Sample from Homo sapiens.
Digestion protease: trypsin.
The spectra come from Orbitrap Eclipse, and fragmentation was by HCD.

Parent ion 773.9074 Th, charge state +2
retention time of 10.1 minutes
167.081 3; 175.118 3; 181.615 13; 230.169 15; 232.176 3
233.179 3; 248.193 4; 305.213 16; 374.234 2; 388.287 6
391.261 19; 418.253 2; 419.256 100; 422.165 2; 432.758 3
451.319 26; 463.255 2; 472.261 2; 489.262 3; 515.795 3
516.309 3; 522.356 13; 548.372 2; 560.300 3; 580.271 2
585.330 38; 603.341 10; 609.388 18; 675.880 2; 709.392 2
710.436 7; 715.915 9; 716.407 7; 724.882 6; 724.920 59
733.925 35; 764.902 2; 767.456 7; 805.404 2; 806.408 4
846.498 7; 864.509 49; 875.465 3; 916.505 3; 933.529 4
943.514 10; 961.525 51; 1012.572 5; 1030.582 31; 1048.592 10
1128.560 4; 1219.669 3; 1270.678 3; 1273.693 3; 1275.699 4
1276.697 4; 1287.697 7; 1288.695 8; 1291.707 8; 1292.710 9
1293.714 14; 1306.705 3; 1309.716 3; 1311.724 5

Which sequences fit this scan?
[TMTpro]-NPS[Phospho]PGTSAK[TMTpro]
Confidence: 99%
Runners-up: -

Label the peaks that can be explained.
  305.213 tag ion
  391.261 a1
  419.256 b1
  432.758 y6(2+)
  451.319 y1
  515.795 y8-98(2+)
  516.309 b2
  522.356 y2
  585.330 b3-98
  609.388 y3
  710.436 y4
  724.920 precursor-98(2+)
  764.902 precursor-18(2+)
  767.456 y5
  846.498 y6-18
  864.509 y6
  933.529 y7-98
  1030.582 y8-98
  1128.560 y8